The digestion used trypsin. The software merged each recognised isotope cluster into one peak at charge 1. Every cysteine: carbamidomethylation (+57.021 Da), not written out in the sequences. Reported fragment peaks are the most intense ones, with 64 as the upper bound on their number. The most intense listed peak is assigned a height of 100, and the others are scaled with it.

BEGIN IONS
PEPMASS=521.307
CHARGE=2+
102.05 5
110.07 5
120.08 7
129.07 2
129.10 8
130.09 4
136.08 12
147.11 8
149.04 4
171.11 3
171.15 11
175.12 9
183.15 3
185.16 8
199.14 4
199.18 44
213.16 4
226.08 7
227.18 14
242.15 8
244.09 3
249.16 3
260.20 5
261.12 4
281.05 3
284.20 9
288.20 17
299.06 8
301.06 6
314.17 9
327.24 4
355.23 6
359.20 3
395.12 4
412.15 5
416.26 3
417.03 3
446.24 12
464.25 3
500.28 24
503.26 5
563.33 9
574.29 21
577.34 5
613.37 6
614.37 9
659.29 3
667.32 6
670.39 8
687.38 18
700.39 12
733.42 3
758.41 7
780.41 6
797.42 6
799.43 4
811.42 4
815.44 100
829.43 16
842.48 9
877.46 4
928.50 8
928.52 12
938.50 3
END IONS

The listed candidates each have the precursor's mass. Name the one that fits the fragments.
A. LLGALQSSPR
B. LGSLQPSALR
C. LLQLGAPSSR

Choice A, LLGALQSSPR.

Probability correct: 99%
What each peak is:
GA internal: 129.07
LG internal: 171.11
y1: 175.12
a2: 199.18
b2: 227.18
LQ internal: 242.15
b3: 284.20
a4: 327.24
b4: 355.23
y3: 359.20
y4: 446.24
y5: 574.29
y6: 687.38
y7: 758.41
y8-H2O: 797.42
y8: 815.44
y9: 928.52